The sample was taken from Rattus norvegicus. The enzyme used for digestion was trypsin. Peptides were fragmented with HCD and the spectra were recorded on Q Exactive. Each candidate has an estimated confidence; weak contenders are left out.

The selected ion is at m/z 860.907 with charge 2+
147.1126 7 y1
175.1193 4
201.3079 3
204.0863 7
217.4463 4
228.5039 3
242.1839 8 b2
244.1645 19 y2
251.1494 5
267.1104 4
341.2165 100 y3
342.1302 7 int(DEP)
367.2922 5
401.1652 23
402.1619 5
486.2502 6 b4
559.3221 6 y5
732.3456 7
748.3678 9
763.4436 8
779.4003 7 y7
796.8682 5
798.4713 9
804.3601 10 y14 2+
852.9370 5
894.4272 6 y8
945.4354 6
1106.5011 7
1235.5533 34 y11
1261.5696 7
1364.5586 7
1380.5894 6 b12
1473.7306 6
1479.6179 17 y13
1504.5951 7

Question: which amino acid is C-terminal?
That is lysine (K).

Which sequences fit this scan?
IKDEPEDDGYFAPPK (confidence 99%)